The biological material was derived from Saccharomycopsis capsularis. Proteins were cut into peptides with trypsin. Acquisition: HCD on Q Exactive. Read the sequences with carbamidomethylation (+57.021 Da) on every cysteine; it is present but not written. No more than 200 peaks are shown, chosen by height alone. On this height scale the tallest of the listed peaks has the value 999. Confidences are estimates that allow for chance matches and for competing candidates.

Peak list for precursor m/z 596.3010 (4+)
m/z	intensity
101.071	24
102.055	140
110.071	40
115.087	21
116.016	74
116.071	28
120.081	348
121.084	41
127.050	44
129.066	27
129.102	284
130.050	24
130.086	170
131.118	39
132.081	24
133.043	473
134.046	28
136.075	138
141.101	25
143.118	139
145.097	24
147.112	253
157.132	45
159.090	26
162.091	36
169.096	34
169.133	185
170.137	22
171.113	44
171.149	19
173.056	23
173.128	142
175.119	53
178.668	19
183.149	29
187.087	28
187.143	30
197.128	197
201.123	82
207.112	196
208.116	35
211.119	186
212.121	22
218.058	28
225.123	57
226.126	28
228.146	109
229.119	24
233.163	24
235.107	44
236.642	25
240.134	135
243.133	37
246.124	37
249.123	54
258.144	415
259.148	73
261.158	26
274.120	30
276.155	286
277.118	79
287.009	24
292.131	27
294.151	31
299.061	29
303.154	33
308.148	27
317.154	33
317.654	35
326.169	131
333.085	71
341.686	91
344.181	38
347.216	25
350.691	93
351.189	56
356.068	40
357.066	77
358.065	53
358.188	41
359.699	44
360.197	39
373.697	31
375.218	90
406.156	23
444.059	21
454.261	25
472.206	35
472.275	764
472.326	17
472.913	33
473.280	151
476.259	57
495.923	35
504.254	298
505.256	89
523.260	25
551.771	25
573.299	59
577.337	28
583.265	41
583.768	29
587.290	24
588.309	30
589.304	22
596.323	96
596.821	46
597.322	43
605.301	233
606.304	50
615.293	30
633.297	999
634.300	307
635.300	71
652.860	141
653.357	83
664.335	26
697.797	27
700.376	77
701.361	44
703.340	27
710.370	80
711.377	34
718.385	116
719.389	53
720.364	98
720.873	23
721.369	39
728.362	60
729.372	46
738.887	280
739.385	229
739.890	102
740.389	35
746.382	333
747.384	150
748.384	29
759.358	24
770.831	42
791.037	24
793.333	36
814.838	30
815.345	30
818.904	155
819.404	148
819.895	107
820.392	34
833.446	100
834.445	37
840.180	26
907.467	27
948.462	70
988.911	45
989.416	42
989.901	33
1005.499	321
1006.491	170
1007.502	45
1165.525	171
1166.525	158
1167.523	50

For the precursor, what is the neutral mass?
Using (m/z − 1.00728) × 4, the mass is 2381.175 Da.

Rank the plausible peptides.
ARFEELCGDLFRSTLDPVEK
Match probability: 99%

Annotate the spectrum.
147.112 → y1
276.155 → y2
472.275 → y4
236.642 → y4^2
587.290 → y5
294.151 → y5^2
700.376 → y6
350.691 → y6^2
652.860 → y11^2
710.370 → y12^2
738.887 → y13^2
818.904 → y14^2
228.146 → b2
375.218 → b3
504.254 → b4
633.297 → b5
317.154 → b5^2
746.382 → b6
373.697 → b6^2
129.102 → y1-18
130.086 → y1-17
258.144 → y2-18
454.261 → y4-18
341.686 → y6-18^2
701.361 → y12-18^2
211.119 → b2-17
358.188 → b3-17
615.293 → b5-18
308.148 → b5-18^2
728.362 → b6-18
347.216 → a3
476.259 → a4
605.301 → a5
718.385 → a6
169.133 → int(PV-28)
173.056 → int(GD)
197.128 → int(PV)
201.123 → int(DL-28)
218.058 → int(CG)
225.123 → int(EL-18)
229.119 → int(DL)
233.163 → int(LF-28)
243.133 → int(EL)
246.124 → int(LC-28)
249.123 → int(FE-28)
261.158 → int(LF)
274.120 → int(LC)
277.118 → int(FE)
326.169 → int(LDP)
333.085 → int(CGD)
102.055 → Imm-E
120.081 → Imm-F
133.043 → Imm-C(cam)
121.084 → Imm-F+i
134.046 → Imm-C(cam)+i
170.137 → int(PV-28)+i
212.121 → b2-17+i
259.148 → y2-18+i
351.189 → y6^2+i
473.280 → y4+i
505.256 → b4+i
606.304 → a5+i
634.300 → b5+i
635.300 → b5+2i
653.357 → y11^2+i
719.389 → a6+i
729.372 → b6-18+i
739.385 → y13^2+i
739.890 → y13^2+2i
740.389 → y13^2+3i
747.384 → b6+i
748.384 → b6+2i
819.404 → y14^2+i

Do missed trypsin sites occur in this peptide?
Uncut after R2 and R12; total 2.

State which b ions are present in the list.
b2, b3, b4, b5 and b6.

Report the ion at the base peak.
The identity of the m/z 633.297 peak is b5: the first 5 residues (ARFEE), charge 1+.